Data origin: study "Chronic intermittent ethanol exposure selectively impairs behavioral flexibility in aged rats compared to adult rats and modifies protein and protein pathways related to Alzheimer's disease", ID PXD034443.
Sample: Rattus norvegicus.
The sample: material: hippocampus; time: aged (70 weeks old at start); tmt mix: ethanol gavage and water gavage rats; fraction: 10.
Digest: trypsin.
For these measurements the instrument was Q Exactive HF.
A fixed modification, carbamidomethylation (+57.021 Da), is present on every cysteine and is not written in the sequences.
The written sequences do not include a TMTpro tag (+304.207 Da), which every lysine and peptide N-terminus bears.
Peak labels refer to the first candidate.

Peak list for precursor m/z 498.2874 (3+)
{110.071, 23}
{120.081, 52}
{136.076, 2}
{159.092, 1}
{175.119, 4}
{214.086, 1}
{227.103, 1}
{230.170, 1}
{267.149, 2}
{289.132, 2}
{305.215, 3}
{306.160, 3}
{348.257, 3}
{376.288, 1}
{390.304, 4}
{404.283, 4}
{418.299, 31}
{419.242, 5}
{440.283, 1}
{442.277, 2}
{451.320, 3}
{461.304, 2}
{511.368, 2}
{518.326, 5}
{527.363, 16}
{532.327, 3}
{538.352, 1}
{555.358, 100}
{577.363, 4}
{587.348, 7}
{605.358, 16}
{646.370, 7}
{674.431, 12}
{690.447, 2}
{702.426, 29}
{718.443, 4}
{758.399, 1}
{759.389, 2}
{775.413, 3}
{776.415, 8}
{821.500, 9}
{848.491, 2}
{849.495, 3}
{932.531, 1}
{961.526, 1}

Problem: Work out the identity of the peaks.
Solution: {"y1": 175.119, "y2": 306.160, "y3": 419.242, "y4": 532.327, "y5": 646.370, "y6": 775.413, "b1": 404.283, "b2": 461.304, "b3": 518.326, "b4": 605.358, "b5": 718.443, "b7": 961.526, "y2-NH3": 289.132, "b4-H2O": 587.348, "a1": 376.288, "a4": 577.363, "a5": 690.447, "intact tag": 305.215}

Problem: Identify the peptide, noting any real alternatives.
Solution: VGGSIENLLMR, probability 99%

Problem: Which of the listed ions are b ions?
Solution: b1, b2, b3, b4, b5 and b7.

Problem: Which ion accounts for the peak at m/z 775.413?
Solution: m/z 775.413, ion y6, the last 6 residues (ENLLMR), charge 1+.

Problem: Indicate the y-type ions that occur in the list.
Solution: y1, y2, y3, y4, y5 and y6.